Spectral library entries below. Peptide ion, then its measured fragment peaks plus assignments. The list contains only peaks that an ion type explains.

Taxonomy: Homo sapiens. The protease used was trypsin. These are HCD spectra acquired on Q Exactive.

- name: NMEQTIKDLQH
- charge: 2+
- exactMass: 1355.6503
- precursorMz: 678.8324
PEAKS
mz 101.071 intensity 10 [imm Q],
mz 102.055 intensity 9 [imm E],
mz 104.053 intensity 8 [imm M],
mz 110.071 intensity 60 [imm H],
mz 156.076 intensity 100 [y1],
mz 201.123 intensity 7 [int(DL-CO)],
mz 218.095 intensity 38 [a2],
mz 229.063 intensity 3 [b2-NH3],
mz 229.118 intensity 3 [int(DL)],
mz 246.090 intensity 30 [b2],
mz 267.108 intensity 8 [y2-NH3],
mz 358.106 intensity 3 [b3-NH3],
mz 375.132 intensity 21 [b3],
mz 397.217 intensity 7 [y3],
mz 483.255 intensity 5 [y8-NH3^2],
mz 485.274 intensity 4 [int(KDLQ)],
mz 512.245 intensity 14 [y4],
mz 547.285 intensity 8 [y9-H2O^2],
mz 556.289 intensity 6 [y9^2],
mz 586.227 intensity 9 [b5-H2O],
mz 604.238 intensity 5 [b5],
mz 621.809 intensity 8 [y10^2],
mz 640.341 intensity 23 [y5],
mz 670.317 intensity 10 [precursor-NH3^2],
mz 699.308 intensity 6 [b6-H2O],
mz 753.425 intensity 11 [y6],
mz 854.473 intensity 17 [y7],
mz 960.440 intensity 10 [b8],
mz 964.519 intensity 3 [y8-H2O],
mz 965.504 intensity 19 [y8-NH3],
mz 982.529 intensity 12 [y8],
mz 1073.525 intensity 10 [b9],
mz 1093.558 intensity 6 [y9-H2O],
mz 1111.572 intensity 19 [y9],
mz 1201.580 intensity 10 [b10]
Est. probability: 99%